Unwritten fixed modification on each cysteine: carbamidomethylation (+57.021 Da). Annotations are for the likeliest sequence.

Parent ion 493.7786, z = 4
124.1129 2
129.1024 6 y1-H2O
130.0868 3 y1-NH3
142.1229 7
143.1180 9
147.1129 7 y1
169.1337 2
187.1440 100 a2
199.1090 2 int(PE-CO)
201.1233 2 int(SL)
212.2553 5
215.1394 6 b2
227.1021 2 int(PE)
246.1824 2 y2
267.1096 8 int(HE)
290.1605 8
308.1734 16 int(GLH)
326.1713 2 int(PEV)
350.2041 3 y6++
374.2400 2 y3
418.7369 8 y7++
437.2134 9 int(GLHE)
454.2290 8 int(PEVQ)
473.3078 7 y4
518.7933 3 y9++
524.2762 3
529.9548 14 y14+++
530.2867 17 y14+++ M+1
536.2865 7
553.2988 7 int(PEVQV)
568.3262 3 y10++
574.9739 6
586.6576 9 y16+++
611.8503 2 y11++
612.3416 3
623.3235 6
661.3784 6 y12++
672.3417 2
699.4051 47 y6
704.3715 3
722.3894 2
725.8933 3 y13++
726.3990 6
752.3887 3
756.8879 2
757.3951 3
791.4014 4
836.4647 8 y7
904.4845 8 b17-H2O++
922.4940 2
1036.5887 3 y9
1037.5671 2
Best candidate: TIGLHEVSVSLHPEVQVK, probability 99%
Mods: none; Matched intensity: 79%; Bonds covered: 13 of 17; Stretches of unproven order: T1-I2, G3-L4, S10-L11, P13-E14

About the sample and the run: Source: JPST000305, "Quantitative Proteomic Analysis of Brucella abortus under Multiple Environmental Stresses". Sample species: Brucella abortus. The sample: strain: 104-M; material: cells. Protease used: trypsin. Recorded on Q Exactive.